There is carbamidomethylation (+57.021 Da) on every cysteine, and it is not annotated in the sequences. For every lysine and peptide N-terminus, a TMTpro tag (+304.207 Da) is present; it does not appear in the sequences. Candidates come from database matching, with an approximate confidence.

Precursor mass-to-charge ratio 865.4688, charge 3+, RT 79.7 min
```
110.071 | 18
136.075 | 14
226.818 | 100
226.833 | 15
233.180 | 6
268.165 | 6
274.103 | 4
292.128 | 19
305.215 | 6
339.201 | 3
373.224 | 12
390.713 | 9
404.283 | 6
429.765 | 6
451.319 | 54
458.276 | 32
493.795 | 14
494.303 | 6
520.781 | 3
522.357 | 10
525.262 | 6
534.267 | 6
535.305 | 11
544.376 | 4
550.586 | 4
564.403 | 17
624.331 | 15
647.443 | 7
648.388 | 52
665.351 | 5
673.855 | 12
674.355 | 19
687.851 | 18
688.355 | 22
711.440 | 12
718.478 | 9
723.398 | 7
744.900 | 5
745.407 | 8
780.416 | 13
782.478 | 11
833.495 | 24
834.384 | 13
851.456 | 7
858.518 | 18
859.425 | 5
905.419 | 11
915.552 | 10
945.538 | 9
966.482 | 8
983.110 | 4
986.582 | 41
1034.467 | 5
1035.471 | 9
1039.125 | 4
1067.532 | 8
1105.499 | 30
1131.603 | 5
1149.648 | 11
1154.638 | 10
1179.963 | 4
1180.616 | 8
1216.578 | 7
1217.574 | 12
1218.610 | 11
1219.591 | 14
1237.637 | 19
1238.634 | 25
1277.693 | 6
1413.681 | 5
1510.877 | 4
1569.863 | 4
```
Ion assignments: y1 +K at 451.319, y2 +I at 564.403, y3 +M(ox) at 711.440, y4 +A at 782.478, y5 +Y at 945.538, y7 +GE at 1131.603, b2 +TE at 535.305, b3 +L at 648.388, b5 +PI at 858.518, b6 +G at 915.552, b7 +A at 986.582, b8 +Y at 1149.648, b9 +Q at 1277.693, y3-CH4SO at 647.443, y4-CH4SO at 718.478, y8-CH4SO at 1154.638, internal PIG at 268.165, internal SGE at 274.103, internal GAY at 292.128, internal PIGA at 339.201, Y immonium at 136.075, whole tag at 305.215
Match: TELPIGAYQVSGEYAM(ox)IK
Match probability: 65%
Not ruled out: TELPLGAYQVSGEYAM(ox)IK (prob. 35%)
Mass alone cannot separate the I and L versions.

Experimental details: Enzyme used for proteolysis: trypsin. These spectra were measured on Orbitrap Fusion Lumos.